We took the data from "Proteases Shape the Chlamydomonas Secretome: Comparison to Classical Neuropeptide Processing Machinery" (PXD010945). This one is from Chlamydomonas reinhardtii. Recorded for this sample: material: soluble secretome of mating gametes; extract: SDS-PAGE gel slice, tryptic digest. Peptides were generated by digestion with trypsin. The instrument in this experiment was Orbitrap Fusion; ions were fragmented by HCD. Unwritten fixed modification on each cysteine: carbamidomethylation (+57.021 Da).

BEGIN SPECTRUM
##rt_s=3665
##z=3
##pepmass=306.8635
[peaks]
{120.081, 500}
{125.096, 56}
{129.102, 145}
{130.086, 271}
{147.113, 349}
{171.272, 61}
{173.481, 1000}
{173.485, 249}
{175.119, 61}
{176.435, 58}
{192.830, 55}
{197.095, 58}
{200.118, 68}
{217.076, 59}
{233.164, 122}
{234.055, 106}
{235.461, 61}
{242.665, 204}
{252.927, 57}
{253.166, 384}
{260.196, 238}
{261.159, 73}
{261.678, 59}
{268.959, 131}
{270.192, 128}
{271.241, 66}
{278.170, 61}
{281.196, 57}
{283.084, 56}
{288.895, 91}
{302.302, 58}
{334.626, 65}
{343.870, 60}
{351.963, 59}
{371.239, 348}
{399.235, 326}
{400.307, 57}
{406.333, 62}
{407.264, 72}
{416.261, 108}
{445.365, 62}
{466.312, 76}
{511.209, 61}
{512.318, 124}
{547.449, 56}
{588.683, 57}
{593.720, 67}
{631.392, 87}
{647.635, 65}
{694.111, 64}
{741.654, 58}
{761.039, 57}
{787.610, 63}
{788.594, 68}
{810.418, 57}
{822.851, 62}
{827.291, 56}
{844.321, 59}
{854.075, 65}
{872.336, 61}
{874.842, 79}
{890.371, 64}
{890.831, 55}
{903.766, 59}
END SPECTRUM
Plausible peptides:
1. LREIFLK (98%)
Modified residues: none; Share of listed intensity explained: 38%; Residues whose order the peaks leave open: L1-R2
Peaks accounted for: 147.11 (y1 +K); 260.20 (y2 +L); 407.26 (y3 +F); 270.19 (b2 +LR); 399.24 (b3 +E); 200.12 (b3++); 512.32 (b4 +I); 129.10 (y1-H2O); 130.09 (y1-NH3); 253.17 (b2-NH3); 371.24 (a3); 120.08 (Imm-F)